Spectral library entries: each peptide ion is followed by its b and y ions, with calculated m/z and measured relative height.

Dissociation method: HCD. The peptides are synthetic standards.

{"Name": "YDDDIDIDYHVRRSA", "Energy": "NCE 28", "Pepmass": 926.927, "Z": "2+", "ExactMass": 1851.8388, "x": [333.188, 394.124, 444.744, 502.257, 509.151, 558.799, 588.358, 616.313, 622.235, 672.855, 725.417, 730.368, 737.262, 787.882, 838.887, 882.403, 888.480, 965.373, 1116.591], "int": [5.0, 3.0, 77.0, 8.0, 10.0, 100.0, 2.0, 9.0, 5.0, 85.0, 3.0, 64.0, 9.0, 95.0, 8.0, 3.0, 38.0, 17.0, 3.0], "label": ["y3", "b3", "y7++", "y8++", "b4", "y9++", "y5", "y10++", "b5", "y11++", "y6", "y12++", "b6", "y13++", "b13++", "b14++", "y7", "b8", "y9"]}

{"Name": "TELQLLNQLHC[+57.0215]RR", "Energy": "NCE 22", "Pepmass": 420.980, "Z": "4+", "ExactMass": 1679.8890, "x": [175.119, 231.098, 314.658, 328.503, 344.182, 366.198, 371.200, 435.230, 472.240, 484.273, 492.251, 548.793, 585.324, 605.335, 669.365], "int": [2.0, 11.0, 2.0, 2.0, 4.0, 3.0, 5.0, 10.0, 13.0, 7.0, 100.0, 25.0, 17.0, 21.0, 5.0], "label": ["y1", "b2", "y4++", "y7+++", "b3", "y8+++", "y5++", "y6++", "b4", "y11+++", "y7++", "y8++", "b5", "y9++", "y10++"]}

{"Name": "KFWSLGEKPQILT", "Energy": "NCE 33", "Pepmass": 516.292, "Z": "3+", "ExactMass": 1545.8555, "x": [120.066, 233.150, 276.171, 360.197, 462.250, 488.766, 537.293, 549.282, 571.345, 601.322, 657.864, 662.366, 714.406, 719.388, 848.430, 885.504, 976.525, 1201.636], "int": [100.0, 25.0, 19.0, 1.0, 23.0, 3.0, 4.0, 22.0, 3.0, 27.0, 34.0, 28.0, 3.0, 5.0, 22.0, 2.0, 11.0, 3.0], "label": ["y1", "y2", "b2", "b6++", "b3", "b8++", "b9++", "b4", "y5", "b10++", "b11++", "b5", "b12++", "b6", "b7", "y8", "b8", "b10"]}

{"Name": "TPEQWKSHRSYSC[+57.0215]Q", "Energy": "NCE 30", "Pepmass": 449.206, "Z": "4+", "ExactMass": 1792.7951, "x": [147.076, 199.108, 307.107, 328.150, 384.197, 413.207, 429.211, 456.209, 467.562, 496.572, 549.916, 564.923, 575.791, 619.307, 642.288, 669.804, 700.839, 733.833, 744.355, 824.370], "int": [76.6, 53.1, 6.2, 10.9, 1.6, 3.1, 3.1, 15.6, 26.6, 100.0, 21.9, 6.2, 3.1, 6.2, 7.8, 4.7, 15.6, 10.9, 43.8, 3.1], "label": ["y1", "b2", "y2", "b3", "b9+++", "b10+++", "b7++", "b4", "b11+++", "b12+++", "b13+++", "y13+++", "b9++", "b10++", "b5", "y10++", "b11++", "y11++", "b12++", "b13++"]}